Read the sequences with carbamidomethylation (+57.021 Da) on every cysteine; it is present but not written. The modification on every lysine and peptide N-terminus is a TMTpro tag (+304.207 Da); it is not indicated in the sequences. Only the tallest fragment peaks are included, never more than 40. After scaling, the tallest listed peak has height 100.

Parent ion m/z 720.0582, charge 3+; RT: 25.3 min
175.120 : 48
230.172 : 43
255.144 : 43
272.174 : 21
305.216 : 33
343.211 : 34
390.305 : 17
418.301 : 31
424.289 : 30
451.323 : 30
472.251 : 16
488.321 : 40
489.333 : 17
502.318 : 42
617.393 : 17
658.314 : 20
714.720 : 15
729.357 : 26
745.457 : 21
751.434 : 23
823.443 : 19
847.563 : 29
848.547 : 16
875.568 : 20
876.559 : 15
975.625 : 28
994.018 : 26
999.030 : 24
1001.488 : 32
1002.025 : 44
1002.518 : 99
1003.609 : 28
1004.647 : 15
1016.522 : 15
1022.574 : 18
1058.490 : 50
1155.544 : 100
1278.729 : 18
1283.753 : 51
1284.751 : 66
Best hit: RTLSLQPGGGGTAGEEAPR (very high, 99%)
Modified residues: only the fixed ones
Chemical formula: C84[13C]7H153N27[15N]2O31
Calculated mass: 2157.1463 Da
Precursor mass error: +3.0 ppm
Backbone bonds with an ion: 9 of 18
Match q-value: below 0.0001
Species: Mus musculus
Observed mass: 2157.153 Da
Ion assignments:
mz,ion
175.120,y1
255.144,y2-NH3
272.174,y2
305.216,cleaved tag
343.211,y3
472.251,y4
502.318,b6²⁺
658.314,y6
729.357,y7
745.457,b4-NH3
875.568,b5
1058.490,y12
1155.544,y13

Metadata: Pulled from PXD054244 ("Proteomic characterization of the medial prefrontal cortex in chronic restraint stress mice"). Taxon: Mus musculus. The sample: material: medial prefrontal cortex. Digestion was done with trypsin. The instrument in this experiment was Orbitrap Fusion Lumos.